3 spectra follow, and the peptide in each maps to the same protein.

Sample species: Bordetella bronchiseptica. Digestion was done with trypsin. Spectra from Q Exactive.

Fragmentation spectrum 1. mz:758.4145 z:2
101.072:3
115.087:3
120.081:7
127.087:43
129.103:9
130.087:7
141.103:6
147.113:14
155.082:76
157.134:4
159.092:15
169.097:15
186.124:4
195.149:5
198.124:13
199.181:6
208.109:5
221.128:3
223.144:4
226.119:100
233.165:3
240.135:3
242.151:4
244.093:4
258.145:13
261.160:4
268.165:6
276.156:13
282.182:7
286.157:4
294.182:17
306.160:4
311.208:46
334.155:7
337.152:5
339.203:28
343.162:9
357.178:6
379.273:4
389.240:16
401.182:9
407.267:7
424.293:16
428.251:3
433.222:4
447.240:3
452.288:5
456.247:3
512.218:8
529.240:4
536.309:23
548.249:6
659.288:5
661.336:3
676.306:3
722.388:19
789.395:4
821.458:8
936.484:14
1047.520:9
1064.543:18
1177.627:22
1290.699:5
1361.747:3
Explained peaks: 147.113 y1 +K; 276.156 y2 +E; 389.240 y3 +L; 536.309 y4 +F; 722.388 y5 +W; 821.458 y6 +V; 936.484 y7 +D; 1064.543 y8 +Q; 1177.627 y9 +L; 1361.747 y11 +AL; 155.082 b2 +GP; 226.119 b3 +A; 339.203 b4 +L; 452.288 b5 +L; 129.103 y1-H2O; 130.087 y1-NH3; 258.145 y2-H2O; 1047.520 y8-NH3; 208.109 b3-H2O; 127.087 a2; 198.124 a3; 311.208 a4; 424.293 a5; 141.103 internal PA-CO; 169.097 internal PA; 233.165 internal FL-CO; 242.151 internal LQ; 244.093 internal QD; 261.160 internal FL; 282.182 internal PAL; 286.157 internal VW; 306.160 internal WF-CO; 334.155 internal WF; 343.162 internal QDV; 357.178 internal LQD; 401.182 internal DVW; 433.222 internal VWF; 447.240 internal WFL; 456.247 internal LQDV; 529.240 internal QDVW; 548.249 internal DVWF; 101.072 Imm-Q; 120.081 Imm-F; 159.092 Imm-W
Candidate peptides:
1) GPALLQDVWFLEK (0.99)

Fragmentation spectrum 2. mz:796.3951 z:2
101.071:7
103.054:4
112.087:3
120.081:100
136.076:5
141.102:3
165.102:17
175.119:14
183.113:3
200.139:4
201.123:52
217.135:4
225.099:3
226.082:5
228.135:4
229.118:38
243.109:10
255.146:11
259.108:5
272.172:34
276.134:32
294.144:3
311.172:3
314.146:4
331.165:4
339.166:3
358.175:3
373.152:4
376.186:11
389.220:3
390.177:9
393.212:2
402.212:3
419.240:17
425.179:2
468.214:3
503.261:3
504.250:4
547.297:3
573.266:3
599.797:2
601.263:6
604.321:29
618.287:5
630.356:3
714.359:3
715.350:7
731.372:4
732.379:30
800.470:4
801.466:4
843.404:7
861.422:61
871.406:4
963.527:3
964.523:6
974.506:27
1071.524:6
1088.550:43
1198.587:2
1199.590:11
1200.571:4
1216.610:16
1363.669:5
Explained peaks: 175.119 y1 +R; 272.172 y2 +P; 419.240 y3 +F; 547.297 y4 +Q; 604.321 y5 +G; 732.379 y6 +Q; 861.422 y7 +E; 974.506 y8 +I; 1088.550 y9 +N; 1216.610 y10 +Q; 1363.669 y11 +F; 229.118 b2 +DL; 376.186 b3 +F; 504.250 b4 +Q; 618.287 b5 +N; 731.372 b6 +I; 255.146 y2-NH3; 402.212 y3-NH3; 715.350 y6-NH3; 1071.524 y9-NH3; 1198.587 y10-H2O; 1199.590 y10-NH3; 599.797 y10-H2O++; 358.175 b3-H2O; 601.263 b5-NH3; 201.123 a2; 200.139 internal NI-CO; 228.135 internal NI; 243.109 internal QN; 276.134 internal FQ; 314.146 internal QGQ; 389.220 internal LFQ; 390.177 internal FQN; 503.261 internal LFQN; 101.071 Imm-Q; 112.087 Imm-R-NH3; 120.081 Imm-F
Candidate peptides:
1) DLFQNIEQGQFPR (0.99)

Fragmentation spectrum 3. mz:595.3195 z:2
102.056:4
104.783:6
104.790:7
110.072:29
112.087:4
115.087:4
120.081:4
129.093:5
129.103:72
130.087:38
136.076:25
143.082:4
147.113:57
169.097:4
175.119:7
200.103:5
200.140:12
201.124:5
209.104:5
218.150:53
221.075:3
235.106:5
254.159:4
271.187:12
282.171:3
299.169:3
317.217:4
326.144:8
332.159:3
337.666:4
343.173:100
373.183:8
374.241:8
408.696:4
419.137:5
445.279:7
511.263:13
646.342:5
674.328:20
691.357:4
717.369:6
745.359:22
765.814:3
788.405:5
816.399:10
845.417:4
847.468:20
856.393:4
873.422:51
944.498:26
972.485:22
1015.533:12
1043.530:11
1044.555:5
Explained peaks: 147.113 y1 +K; 218.150 y2 +A; 317.217 y3 +V; 374.241 y4 +G; 445.279 y5 +A; 847.468 y9; 343.173 b3 +RAD; 511.263 b5 +PA; 674.328 b6 +Y; 337.666 b6++; 745.359 b7 +A; 373.183 b7++; 816.399 b8 +A; 873.422 b9 +G; 972.485 b10 +V; 1043.530 b11 +A; 129.103 y1-H2O; 130.087 y1-NH3; 200.140 y2-H2O; 201.124 y2-NH3; 944.498 y10-H2O; 1015.533 y11-H2O; 326.144 b3-NH3; 856.393 b9-NH3; 717.369 a7; 788.405 a8; 115.087 internal AA-CO; 143.082 internal AA; 169.097 internal PA; 200.103 internal AAG; 235.106 internal AY; 299.169 internal AAGV; 332.159 internal PAY; 112.087 Imm-R-NH3; 136.076 Imm-Y
Candidate peptides:
1) RADPAYAAGVAK (0.99)

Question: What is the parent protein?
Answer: Catalase (katA, P0A324).

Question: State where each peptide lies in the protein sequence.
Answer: GPALLQDVWFLEK (30-42), DLFQNIEQGQFPR (246-258), RADPAYAAGVAK (466-477).

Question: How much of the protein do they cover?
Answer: Together they cover 38 out of 482 residues (8%).